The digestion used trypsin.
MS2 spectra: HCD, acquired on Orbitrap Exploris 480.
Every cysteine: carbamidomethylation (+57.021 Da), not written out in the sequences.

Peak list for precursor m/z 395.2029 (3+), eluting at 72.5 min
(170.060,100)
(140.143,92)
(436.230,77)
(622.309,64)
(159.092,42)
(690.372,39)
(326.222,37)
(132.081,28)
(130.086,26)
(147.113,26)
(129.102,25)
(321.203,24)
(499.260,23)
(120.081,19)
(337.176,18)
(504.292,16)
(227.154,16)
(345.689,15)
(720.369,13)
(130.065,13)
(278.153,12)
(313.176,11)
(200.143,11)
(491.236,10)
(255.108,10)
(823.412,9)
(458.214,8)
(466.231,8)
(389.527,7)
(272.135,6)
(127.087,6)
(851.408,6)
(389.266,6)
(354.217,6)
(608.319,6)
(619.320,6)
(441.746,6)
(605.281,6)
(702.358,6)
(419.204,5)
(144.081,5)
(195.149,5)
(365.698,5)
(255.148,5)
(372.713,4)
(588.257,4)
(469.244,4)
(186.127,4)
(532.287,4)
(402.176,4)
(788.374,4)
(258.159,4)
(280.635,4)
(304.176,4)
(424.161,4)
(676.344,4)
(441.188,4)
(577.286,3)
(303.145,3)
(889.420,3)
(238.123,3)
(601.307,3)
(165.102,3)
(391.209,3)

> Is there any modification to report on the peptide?
No modifications to list.

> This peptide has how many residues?
Peptide length = 9 residues.

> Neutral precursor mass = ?
Evaluating 3 × (m/z − 1.00728) gives 1182.587 Da.

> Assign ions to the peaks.
159.09 -> imm(W); 130.09 -> y1-17; 147.11 -> y1; 129.10 -> y1-18; 499.26 -> y8(2+); 120.08 -> imm(F); 504.29 -> int RFLS; 278.15 -> y2; 458.21 -> b3; 466.23 -> y4; 389.53 -> prec-17(3+); 441.75 -> y7(2+); 605.28 -> b4; 419.20 -> int DRF; 588.26 -> b4-17; 532.29 -> int DRFL; 788.37 -> b6-17; 441.19 -> b3-17; 577.29 -> a4; 303.15 -> b4(2+); 889.42 -> b7-17

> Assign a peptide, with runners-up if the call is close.
WDRFLSTMK
Posterior probability: 99%

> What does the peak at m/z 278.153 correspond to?
That's y2 at m/z 278.153, in other words the last 2 residues (MK), charge 1+.